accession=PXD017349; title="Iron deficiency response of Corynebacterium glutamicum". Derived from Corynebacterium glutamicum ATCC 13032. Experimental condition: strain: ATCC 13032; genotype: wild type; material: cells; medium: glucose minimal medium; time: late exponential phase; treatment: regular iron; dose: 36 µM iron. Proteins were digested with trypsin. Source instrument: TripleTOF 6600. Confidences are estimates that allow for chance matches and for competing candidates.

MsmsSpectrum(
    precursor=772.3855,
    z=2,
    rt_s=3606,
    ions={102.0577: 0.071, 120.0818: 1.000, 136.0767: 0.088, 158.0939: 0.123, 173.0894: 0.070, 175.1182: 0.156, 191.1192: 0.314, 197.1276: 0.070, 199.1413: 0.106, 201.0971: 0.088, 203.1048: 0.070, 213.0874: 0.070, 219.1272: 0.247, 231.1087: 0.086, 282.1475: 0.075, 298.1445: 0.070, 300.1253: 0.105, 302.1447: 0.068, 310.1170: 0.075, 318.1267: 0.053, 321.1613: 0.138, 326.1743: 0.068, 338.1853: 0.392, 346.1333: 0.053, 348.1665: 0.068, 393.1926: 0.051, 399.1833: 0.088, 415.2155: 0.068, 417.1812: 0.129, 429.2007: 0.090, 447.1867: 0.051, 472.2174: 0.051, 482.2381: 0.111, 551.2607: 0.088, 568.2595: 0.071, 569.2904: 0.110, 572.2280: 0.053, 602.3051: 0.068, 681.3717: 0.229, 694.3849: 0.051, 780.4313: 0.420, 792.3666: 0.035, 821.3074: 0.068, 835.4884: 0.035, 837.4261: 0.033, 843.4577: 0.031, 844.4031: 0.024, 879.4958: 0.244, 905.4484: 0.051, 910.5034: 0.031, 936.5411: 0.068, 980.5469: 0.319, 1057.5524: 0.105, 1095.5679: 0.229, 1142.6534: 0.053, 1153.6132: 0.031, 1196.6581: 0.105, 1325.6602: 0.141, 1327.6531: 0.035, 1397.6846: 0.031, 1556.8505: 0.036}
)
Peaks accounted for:
| m/z | ion |
|---|---|
| 175.1182 | y1 |
| 338.1853 | y2 |
| 780.4313 | y6 |
| 879.4958 | y7 |
| 980.5469 | y8 |
| 1095.5679 | y9 |
| 1325.6602 | y11 |
| 158.0939 | y1-NH3 |
| 321.1613 | y2-NH3 |
| 191.1192 | a2 |
| 120.0818 | imm. F |
| 136.0767 | imm. Y |
Interpretation: FAETDTVVLTEYR
How sure: confident
Also possible: nothing close
Molecular formula: C69H106N16O24
Matched intensity: 50%
Cleavages seen: 7 of 12
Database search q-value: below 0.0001
Protein match: Large ribosomal subunit protein uL10 (rplJ, Q8NT29)
Residues: 17-29
Protein's organism: Corynebacterium glutamicum